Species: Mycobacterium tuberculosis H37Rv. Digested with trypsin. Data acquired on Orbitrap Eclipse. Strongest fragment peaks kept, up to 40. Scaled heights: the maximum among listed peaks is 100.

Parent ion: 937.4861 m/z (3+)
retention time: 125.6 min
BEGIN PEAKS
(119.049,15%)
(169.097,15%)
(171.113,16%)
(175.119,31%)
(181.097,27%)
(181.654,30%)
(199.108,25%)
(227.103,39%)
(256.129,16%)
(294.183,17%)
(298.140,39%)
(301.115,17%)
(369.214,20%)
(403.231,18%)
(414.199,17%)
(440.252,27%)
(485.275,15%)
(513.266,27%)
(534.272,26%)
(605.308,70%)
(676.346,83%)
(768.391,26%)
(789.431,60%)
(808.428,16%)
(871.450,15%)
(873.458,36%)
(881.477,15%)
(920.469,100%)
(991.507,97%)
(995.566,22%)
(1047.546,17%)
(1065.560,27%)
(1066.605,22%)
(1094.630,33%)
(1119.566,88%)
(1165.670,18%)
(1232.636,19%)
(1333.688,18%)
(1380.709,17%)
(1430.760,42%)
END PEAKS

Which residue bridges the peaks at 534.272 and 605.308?
The gap comes to 71.036. The residue that fits is alanine (A), residue mass 71.037.

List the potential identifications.
VGGADLPSALTTPEAPTLQAMLAAMVER (99%)

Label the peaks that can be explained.
y8 920.469
y9 991.507
y10 1119.566
y6 676.346
y5 605.308
y7 789.431
y13 1430.760
int(PEA) 298.140
int(PE) 227.103
y1 175.119
int(TP-H2O) 181.097
b6 513.266
b12-H2O 1065.560
int(PTLQ) 440.252
y4 534.272
b9 768.391
int(TP) 199.108
int(LPSA) 369.214
y12 1333.688
y3 403.231
int(GGAD) 301.115
b15 1380.709
int(TP-CO) 171.113
int(PSA) 256.129
b10 881.477
a6 485.275
int(AP) 169.097